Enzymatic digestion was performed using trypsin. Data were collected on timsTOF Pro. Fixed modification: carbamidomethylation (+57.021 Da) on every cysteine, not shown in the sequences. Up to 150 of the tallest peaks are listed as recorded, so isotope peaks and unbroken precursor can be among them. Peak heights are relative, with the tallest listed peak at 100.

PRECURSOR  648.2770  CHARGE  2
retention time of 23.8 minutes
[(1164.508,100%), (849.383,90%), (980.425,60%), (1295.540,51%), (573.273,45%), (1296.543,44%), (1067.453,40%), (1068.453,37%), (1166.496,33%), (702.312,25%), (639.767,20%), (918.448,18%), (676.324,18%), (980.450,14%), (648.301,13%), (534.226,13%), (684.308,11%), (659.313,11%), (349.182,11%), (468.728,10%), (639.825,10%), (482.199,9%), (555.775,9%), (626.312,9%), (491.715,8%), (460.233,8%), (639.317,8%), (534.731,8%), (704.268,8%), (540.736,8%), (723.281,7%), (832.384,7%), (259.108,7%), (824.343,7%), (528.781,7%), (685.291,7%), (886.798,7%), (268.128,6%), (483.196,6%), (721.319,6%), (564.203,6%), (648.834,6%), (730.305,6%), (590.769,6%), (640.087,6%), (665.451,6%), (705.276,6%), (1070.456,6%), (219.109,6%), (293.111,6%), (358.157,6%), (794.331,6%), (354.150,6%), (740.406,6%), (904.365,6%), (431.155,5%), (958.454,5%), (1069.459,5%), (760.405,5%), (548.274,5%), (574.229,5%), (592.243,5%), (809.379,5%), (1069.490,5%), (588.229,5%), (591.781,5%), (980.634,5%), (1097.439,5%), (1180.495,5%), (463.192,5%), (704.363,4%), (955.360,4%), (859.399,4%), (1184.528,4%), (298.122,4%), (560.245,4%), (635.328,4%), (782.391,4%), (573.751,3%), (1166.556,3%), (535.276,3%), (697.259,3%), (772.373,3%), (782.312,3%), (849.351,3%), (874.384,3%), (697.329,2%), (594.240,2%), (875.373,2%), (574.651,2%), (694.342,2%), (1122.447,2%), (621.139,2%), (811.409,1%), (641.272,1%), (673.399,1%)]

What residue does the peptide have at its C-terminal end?
It is arginine (R).

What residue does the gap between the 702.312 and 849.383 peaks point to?
Here the gap is 147.071, a match for phenylalanine (F) with its residue mass of 147.068.

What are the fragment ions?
{"298.122": "b3-H2O", "349.182": "y3", "482.199": "y8-NH3 2+", "534.226": "y9 2+", "534.731": "y9 2+ M+1", "573.273": "y5", "573.751": "y10-H2O 2+", "592.243": "int PSMFE", "594.240": "b5", "639.767": "parent-NH3 2+", "684.308": "y6-H2O", "685.291": "y6-NH3", "702.312": "y6", "723.281": "b6", "849.383": "y7", "980.425": "y8", "1067.453": "y9", "1068.453": "y9 M+1", "1069.459": "y9 M+2", "1070.456": "y9 M+3", "1164.508": "y10", "1295.540": "parent", "1296.543": "parent M+1"}

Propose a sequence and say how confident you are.
MPSMFESHSSR
Match probability: 99%
Alternative assignments: none in contention

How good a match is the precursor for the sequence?
The calculated m/z comes out at 648.2790, for an error of -3.1 ppm.

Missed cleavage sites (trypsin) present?
No missed sites.

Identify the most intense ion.
Peak m/z 1164.508 -> y10: the last 10 residues (PSMFESHSSR), charge 1+.

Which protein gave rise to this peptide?
Clusterin (LOC113071173, A0A6P6MWA2, Carassius auratus), residues 213 to 223; it is shared, with other genes numbering 1.